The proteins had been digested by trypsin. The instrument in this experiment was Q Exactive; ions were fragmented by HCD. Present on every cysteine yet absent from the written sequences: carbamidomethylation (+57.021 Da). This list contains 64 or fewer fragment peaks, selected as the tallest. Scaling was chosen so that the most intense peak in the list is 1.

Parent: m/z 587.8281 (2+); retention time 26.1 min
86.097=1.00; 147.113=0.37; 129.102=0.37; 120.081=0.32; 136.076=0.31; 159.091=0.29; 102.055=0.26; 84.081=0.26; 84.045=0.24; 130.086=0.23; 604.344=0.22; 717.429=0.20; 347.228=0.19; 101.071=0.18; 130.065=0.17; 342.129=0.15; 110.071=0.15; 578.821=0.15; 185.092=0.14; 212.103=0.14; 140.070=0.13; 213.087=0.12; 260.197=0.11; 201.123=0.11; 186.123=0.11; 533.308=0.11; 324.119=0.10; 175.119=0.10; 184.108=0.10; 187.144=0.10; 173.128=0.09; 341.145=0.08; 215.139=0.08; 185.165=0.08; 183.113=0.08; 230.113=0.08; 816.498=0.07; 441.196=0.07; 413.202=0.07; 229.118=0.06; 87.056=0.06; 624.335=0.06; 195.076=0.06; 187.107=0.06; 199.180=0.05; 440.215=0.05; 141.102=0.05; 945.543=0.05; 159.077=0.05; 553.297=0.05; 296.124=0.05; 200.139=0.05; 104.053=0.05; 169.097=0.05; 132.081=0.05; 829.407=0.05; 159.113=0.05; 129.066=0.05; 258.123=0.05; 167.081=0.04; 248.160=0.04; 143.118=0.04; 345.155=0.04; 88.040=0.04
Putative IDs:
  QTEVIAWSIK, 0.99
Modifications: none
Calculated monoisotopic mass: 1173.6394 Da
Precursor mass error: +1.9 ppm
Share of listed intensity explained: 66%
Measured neutral mass: 1173.642 Da
Annotated peaks: 84.045 -> Imm-E-H2O, 84.081 -> Imm-K-NH3, 86.097 -> Imm-L/I, 101.071 -> a1, 102.055 -> Imm-E, 129.102 -> y1-H2O, 130.086 -> y1-NH3, 147.113 -> y1, 159.091 -> Imm-W, 173.128 -> int(SI-CO), 183.113 -> int(SI-H2O), 201.123 -> int(SI), 212.103 -> b2-H2O, 213.087 -> b2-NH3, 229.118 -> int(EV), 230.113 -> b2, 258.123 -> int(AW), 260.197 -> y2, 341.145 -> b3-H2O, 342.129 -> b3-NH3, 345.155 -> int(AWS), 347.228 -> y3, 440.215 -> b4-H2O, 441.196 -> b4-NH3, 533.308 -> y4, 553.297 -> b5-H2O, 578.821 -> precursor-H2O++, 604.344 -> y5, 624.335 -> b6-H2O, 717.429 -> y6, 816.498 -> y7, 945.543 -> y8